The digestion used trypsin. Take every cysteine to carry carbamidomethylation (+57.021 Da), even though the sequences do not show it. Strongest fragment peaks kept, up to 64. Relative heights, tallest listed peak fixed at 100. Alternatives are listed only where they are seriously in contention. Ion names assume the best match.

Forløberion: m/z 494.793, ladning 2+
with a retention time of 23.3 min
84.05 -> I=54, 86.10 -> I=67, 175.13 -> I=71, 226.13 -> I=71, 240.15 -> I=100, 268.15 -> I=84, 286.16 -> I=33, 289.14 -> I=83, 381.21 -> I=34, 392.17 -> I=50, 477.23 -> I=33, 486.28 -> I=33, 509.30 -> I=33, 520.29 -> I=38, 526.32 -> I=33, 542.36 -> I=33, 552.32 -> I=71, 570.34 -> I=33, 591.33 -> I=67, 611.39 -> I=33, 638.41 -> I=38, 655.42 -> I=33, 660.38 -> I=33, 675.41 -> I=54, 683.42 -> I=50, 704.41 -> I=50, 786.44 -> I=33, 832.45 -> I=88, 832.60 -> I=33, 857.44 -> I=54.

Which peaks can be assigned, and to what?
486.28: p-NH3++; 520.29: y4; 552.32: b5-H2O; 570.34: b5; 591.33: y5; 683.42: b6; 704.41: y6

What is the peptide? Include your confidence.
RQIATIMR
How sure: secure

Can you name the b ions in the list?
b5 and b6.

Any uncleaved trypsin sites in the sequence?
Missed cleavages: 1; C-terminal to R1.

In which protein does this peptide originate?
Lon protease (lon, P55995, Helicobacter pylori), residues 558 to 565.

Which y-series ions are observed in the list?
y4, y5 and y6.